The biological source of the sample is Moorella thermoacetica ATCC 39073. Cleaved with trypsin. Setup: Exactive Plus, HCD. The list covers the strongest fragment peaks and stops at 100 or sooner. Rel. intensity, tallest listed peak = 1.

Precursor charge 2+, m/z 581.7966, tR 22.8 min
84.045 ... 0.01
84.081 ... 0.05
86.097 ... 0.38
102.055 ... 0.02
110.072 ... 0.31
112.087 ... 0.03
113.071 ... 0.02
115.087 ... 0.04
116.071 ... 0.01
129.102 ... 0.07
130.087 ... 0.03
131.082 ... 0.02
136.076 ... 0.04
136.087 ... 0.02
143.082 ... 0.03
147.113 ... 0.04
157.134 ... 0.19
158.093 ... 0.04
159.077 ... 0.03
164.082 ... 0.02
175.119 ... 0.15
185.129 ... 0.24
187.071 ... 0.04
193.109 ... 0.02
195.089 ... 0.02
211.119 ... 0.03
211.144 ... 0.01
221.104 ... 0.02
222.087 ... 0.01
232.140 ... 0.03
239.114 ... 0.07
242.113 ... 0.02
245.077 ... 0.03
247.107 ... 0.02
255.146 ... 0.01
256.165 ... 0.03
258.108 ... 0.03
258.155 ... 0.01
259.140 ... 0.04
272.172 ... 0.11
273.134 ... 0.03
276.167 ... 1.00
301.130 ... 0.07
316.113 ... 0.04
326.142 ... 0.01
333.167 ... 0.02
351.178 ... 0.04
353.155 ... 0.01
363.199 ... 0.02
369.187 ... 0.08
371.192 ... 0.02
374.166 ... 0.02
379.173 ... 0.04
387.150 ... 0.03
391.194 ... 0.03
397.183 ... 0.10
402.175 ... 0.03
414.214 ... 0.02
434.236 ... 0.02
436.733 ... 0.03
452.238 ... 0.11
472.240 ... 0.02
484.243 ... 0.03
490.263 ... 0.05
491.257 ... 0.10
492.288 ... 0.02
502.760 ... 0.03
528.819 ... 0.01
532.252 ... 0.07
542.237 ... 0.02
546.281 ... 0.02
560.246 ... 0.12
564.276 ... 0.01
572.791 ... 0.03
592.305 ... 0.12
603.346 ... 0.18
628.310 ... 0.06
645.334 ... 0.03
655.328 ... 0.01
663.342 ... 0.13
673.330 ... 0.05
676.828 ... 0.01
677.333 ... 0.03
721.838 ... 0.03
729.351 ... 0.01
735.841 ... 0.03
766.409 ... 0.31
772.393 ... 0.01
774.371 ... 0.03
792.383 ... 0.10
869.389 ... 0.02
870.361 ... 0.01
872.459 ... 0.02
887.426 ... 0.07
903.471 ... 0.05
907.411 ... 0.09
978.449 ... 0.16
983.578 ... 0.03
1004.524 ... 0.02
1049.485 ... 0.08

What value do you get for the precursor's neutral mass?
Neutral mass: 1161.579 Da; formula: (m/z − 1.00728) × 2.

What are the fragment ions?
imm(L/I) = 86.10; imm(H) = 110.07; imm(R-NH3) = 112.09; a2 = 131.08; imm(Y) = 136.08; y1-NH3 = 158.09; b2 = 159.08; y1 = 175.12; internal TH-CO = 211.12; internal TH-H2O = 221.10; internal TH = 239.11; b3-H2O = 242.11; y2-H2O = 258.16; y2-NH3 = 259.14; internal HY-CO = 273.13; y2 = 276.17; internal HY = 301.13; a4 = 369.19; y3-NH3 = 374.17; b4-H2O = 379.17; y3 = 391.19; b4 = 397.18; internal THY = 402.18; internal HYI = 414.21; y7++ = 452.24; y4 = 490.26; y8++ = 502.76; a5 = 532.25; b5-H2O = 542.24; y9++ = 546.28; b5 = 560.25; p-H2O++ = 572.79; y5 = 603.35; a6 = 645.33; b6 = 673.33; y6 = 766.41; b7 = 772.39; b8 = 887.43; y7 = 903.47; y8 = 1004.52

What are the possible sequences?
ASTHYIVDTR
Posterior probability: 0.99

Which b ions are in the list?
b2, b4, b5, b6, b7 and b8.